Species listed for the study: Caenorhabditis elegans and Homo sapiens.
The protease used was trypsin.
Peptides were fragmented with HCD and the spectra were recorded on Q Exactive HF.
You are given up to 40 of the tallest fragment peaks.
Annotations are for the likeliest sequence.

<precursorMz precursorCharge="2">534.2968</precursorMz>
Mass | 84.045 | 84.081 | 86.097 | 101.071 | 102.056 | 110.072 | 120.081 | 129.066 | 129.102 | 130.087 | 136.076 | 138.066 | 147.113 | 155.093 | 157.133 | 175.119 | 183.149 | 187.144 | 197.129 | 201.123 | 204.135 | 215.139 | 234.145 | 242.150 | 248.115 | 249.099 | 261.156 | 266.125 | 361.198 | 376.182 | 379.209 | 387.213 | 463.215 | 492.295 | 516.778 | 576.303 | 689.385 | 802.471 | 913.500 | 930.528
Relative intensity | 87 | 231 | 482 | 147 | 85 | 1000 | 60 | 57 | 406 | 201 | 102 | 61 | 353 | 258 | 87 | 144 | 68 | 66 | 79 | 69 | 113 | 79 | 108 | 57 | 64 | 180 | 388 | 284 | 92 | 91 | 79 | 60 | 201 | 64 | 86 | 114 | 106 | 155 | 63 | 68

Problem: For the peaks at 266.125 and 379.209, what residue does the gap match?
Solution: For a gap of 113.084, the match is leucine or isoleucine (L/I), with residue mass 113.084.

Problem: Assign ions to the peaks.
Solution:
  84.05 Q-NH3 immonium
  84.08 K-NH3 immonium
  86.10 L/I immonium
  101.07 Q immonium
  110.07 H immonium
  129.10 y1-H2O
  130.09 y1-NH3
  147.11 y1
  201.12 int LS
  204.14 y2
  242.15 int QL
  248.12 b2-H2O
  249.10 b2-NH3
  261.16 y3
  266.13 b2
  361.20 b3-H2O
  376.18 y4
  379.21 b3
  463.22 y5
  492.30 b4
  576.30 y6
  689.39 y7
  802.47 y8
  913.50 y9-NH3
  930.53 y9

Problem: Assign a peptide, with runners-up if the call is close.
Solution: HQLLLSN[Deamidated]GGK
Reliability: 99%

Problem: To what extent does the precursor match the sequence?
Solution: Calculation gives m/z 534.2958, hence an error of +1.8 ppm.